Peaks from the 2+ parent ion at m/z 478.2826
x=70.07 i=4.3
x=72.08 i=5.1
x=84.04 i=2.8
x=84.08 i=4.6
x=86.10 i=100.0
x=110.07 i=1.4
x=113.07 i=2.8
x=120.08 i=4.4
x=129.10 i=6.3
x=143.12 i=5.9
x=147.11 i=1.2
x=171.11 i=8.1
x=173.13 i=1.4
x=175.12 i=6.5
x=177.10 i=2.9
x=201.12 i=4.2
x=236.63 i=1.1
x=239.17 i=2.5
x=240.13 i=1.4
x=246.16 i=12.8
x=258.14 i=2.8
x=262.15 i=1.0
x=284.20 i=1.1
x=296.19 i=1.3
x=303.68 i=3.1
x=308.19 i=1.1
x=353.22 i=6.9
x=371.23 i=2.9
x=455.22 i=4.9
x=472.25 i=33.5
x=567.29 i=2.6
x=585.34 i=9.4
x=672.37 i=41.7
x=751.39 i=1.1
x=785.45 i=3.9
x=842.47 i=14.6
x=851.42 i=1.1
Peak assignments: y1 = 175.12, y2 = 246.16, y4 = 472.25, y4++ = 236.63, y5 = 585.34, y6 = 672.37, y7 = 785.45, y8 = 842.47, b2 = 171.11, b3 = 284.20, b4 = 371.23, y4-NH3 = 455.22, b4-H2O = 353.22, a2 = 143.12, int IS-CO = 173.13, int IS = 201.12, int GIS-H2O = 240.13, int GIS = 258.14, imm. P = 70.07, imm. E-H2O = 84.04, imm. L/I = 86.10
First choice: LGISLPEAR [high]
PTMs: none
Molecular formula: C42H74N12O13
Calculated mass: 954.5498 Da
Matched intensity: 86%
Backbone bonds with an ion: 7 of 8
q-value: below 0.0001
Precursor neutral mass: 954.551 Da

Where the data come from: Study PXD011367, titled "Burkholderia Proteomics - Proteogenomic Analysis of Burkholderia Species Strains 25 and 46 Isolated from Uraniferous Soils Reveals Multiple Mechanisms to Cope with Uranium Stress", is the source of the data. The material is from Burkholderia sp. H5.7(2011). The sample: strain: SRS-46; genome: SAMN08567954; material: cells; treatment: untreated (no uranium); dose: 0 µM uranium; time: 1 day; medium: 4 M medium with 0.04% yeast extract. Protease used: trypsin. Acquisition instrument: Q Exactive.